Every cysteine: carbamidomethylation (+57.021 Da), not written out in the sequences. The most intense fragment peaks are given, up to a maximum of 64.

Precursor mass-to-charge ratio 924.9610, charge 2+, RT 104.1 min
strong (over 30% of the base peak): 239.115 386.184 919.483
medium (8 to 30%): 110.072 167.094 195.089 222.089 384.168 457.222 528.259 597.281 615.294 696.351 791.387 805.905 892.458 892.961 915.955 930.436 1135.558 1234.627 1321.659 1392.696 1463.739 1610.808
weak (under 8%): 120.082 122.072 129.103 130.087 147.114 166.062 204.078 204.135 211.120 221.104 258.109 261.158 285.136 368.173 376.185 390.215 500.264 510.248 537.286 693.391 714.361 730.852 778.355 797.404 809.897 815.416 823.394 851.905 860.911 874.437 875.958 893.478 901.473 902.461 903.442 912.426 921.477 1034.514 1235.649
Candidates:
1. THFAASVTDPERFWGK - confident, 99%
Mods: none
Formula: C85H121N23O24
Calculated monoisotopic mass: 1847.8955 Da
Share of listed intensity explained: 79%
Bond coverage: 14 of 15
From protein: Acyl-CoA synthetase short-chain family member 3, mitochondrial (ACSS3, Q9H6R3)
Location: 64-79
Species: Homo sapiens
Measured neutral mass: 1847.907 Da
Order not shown by the fragments: P10-E11
Assigned peaks:
H immonium 110.07
F immonium 120.08
y1-H2O 129.10
y1-NH3 130.09
y1 147.11
y2 204.14
a2 211.12
b2-H2O 221.10
b2 239.12
internal-HF 285.14
b3-H2O 368.17
b3 386.18
y3 390.22
b4 457.22
a5 500.26
b5-H2O 510.25
b5 528.26
y4 537.29
b6-H2O 597.28
b6 615.29
y5 693.39
b7-H2O 696.35
b7 714.36
b8-H2O 797.40
y14++ 805.91
b8 815.42
b14++ 823.39
b15++ 851.91
y15++ 874.44
y7-H2O 901.47
y7-NH3 902.46
b9-H2O 912.43
precursor-H2O++ 915.96
y7 919.48
b9 930.44
y8 1034.51
y9 1135.56
y10 1234.63
y11 1321.66
y12 1392.70
y13 1463.74
y14 1610.81

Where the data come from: The sample was sourced from Homo sapiens. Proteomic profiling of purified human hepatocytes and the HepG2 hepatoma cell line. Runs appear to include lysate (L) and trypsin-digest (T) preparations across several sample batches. Recorded for this sample: method: Q Exactive, LC-MS/MS. The enzyme used for digestion was trypsin. MS2 fragmentation method: HCD.